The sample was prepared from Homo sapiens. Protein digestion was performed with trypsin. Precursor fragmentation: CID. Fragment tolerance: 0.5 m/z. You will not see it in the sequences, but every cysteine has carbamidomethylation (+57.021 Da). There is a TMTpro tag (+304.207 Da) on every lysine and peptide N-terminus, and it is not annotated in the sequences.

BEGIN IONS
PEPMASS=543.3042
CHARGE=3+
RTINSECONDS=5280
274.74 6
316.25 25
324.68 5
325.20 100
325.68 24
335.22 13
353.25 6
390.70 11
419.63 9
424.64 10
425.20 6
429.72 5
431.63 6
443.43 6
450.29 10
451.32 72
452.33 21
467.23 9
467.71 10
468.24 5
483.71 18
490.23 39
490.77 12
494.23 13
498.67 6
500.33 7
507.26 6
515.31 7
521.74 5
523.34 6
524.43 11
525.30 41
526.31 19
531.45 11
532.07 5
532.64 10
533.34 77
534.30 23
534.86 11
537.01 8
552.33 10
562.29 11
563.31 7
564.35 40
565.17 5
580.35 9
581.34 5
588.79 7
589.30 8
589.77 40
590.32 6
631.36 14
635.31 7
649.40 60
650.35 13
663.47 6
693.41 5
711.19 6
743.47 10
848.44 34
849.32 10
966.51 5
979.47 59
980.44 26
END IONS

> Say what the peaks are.
451.32 [y1], 552.33 [y2], 649.40 [y3], 325.20 [y3^2], 390.70 [y4^2], 966.51 [y5], 483.71 [y5^2], 533.34 [b2], 848.44 [b4], 424.64 [b4^2], 979.47 [b5], 490.23 [b5^2], 589.77 [b7^2], 631.36 [y3-H2O], 515.31 [b2-H2O], 580.35 [b7-H2O^2], 452.33 [y1+i], 650.35 [y3+i], 849.32 [b4+i], 980.44 [b5+i]

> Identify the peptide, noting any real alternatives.
LDEWMPTK
Probability: 99%

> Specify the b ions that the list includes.
b2, b4, b5 and b7.